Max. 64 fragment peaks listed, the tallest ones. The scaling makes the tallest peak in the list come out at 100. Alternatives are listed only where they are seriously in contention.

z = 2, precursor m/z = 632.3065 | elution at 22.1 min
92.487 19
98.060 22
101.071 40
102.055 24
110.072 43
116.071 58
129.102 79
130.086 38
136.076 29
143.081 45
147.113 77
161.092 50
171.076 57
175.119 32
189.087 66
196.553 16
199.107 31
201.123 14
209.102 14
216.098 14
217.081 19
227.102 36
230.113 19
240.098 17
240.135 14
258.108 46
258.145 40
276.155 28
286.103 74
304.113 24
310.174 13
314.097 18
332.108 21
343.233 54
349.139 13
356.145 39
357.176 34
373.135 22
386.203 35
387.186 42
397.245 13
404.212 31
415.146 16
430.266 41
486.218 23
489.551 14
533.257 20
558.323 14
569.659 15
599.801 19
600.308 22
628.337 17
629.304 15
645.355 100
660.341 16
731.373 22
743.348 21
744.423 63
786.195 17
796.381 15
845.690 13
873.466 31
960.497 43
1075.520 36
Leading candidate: STDSEVSQSPVK
Probability: 99%
Mods: none; Theoretical neutral mass: 1262.5990 Da; Explained intensity: 50%; Bond coverage: 9 of 11; Source protein: CCR4-NOT transcription complex subunit 3 (CNOT3, A0A671XBX2); Protein's organism: Sparus aurata; Measured neutral mass: 1262.598 Da; Stretches of unproven order: S1-T2, P10-V11
Matched peaks:
147.113  y1
343.233  y3
430.266  y4
558.323  y5
645.355  y6
744.423  y7
873.466  y8
960.497  y9
1075.520  y10
189.087  b2
304.113  b3
129.102  y1-H2O
130.086  y1-NH3
171.076  b2-H2O
286.103  b3-H2O
373.135  b4-H2O
161.092  a2
216.098  int SQ
217.081  int TD
314.097  int DSE-H2O
332.108  int DSE
101.071  immonium Q
102.055  immonium E

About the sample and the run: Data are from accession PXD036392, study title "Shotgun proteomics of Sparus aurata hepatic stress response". The biological material was derived from Sparus aurata. The sample: material: liver; trial: hypoxia; time: 48 h. Peptides were produced with trypsin as the protease. The mass spectrometer was Q Exactive.